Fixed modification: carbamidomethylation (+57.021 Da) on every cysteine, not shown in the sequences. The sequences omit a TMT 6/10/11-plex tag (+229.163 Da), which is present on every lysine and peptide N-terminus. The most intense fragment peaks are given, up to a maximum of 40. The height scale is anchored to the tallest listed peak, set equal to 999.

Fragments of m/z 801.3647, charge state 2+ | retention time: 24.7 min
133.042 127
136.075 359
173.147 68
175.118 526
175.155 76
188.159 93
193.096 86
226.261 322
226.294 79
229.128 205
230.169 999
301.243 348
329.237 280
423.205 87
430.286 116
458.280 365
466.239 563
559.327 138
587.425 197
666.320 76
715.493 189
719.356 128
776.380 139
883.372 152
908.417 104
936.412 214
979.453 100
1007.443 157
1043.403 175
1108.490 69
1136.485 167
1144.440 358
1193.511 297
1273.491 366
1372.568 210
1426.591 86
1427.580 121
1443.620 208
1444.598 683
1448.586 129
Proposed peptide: VETCGCAEGYAR
Match probability: 99%
Modified residues: only the fixed ones; Molecular formula: C62[13C]4H105N18[15N]O23S2; Theoretical neutral mass: 1600.7177 Da; Mass error: -1.8 ppm; Matched intensity: 71%; Cleavages seen: 10 of 11; Source protein: Vacuolar protein sorting-associated protein 26C (VPS26C, O14972); Organism: Homo sapiens
Interpreted peaks: 133.042 = imm. C(cam) | 136.075 = imm. Y | 175.118 = y1 | 229.128 = y2-NH3 | 230.169 = tag ion | 301.243 = a1 | 329.237 = b1 | 430.286 = a2 | 458.280 = b2 | 466.239 = y4 | 559.327 = b3 | 666.320 = y6 | 719.356 = b4 | 776.380 = b5 | 883.372 = y8 | 908.417 = a6 | 936.412 = b6 | 979.453 = a7 | 1007.443 = b7 | 1043.403 = y9 | 1108.490 = a8 | 1136.485 = b8 | 1144.440 = y10 | 1193.511 = b9 | 1273.491 = y11

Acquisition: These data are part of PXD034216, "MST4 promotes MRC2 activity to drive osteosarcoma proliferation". The sample analysed here came from Homo sapiens. Sample conditions: strain: SaOS-2; material: osteosarcoma cells; tmt mix: MST4 overexpression and empty vector control, three replicates each. Enzymatic digestion was performed using trypsin. How were the spectra acquired? On Orbitrap Fusion, using HCD.